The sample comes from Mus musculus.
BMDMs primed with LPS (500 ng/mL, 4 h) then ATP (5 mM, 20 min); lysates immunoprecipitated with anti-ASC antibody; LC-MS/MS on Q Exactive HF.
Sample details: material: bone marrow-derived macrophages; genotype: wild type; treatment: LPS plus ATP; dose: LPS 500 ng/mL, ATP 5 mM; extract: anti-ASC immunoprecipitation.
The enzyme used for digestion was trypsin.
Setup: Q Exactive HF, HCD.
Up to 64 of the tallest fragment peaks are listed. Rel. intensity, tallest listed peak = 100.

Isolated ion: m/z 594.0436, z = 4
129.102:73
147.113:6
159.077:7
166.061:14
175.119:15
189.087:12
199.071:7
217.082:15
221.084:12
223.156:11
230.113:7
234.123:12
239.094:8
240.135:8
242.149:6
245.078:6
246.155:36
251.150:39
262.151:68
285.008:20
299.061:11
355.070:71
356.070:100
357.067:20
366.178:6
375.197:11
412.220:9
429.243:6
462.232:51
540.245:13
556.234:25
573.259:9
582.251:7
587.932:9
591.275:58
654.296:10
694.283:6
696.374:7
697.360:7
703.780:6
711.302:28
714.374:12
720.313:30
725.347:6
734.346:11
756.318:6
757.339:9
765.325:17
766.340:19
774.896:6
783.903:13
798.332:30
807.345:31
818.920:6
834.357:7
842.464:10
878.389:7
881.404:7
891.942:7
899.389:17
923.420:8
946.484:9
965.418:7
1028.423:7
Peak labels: 175.119 (y1); 246.155 (y2); 375.197 (y3); 412.220 (b4-NH3); 429.243 (b4); 462.232 (y4); 573.259 (y5-H2O); 591.275 (y5); 696.374 (b7-H2O); 697.360 (b7-NH3); 714.374 (b7); 720.313 (y6); 725.347 (y20 3+); 757.339 (y14-H2O 2+); 766.340 (y14 2+); 774.896 (b15-H2O 2+); 783.903 (b15 2+); 807.345 (y7); 818.920 (b16-NH3 2+); 842.464 (b8); 878.389 (y8); 891.942 (b17 2+); 923.420 (y17 2+); 965.418 (y9)
Putative IDs:
1. KATQVGEKPPKDESASEESEAR, firm
Modified residues: none; Chemical formula: C97H161N29O40; Monoisotopic mass: 2372.1456 Da; Error: -0.1 ppm; Backbone bonds with an ion: 14 of 21; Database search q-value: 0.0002; Source protein: Vasodilator-stimulated phosphoprotein (Vasp, P70460); Position in protein: 272-293; Taxon: Mus musculus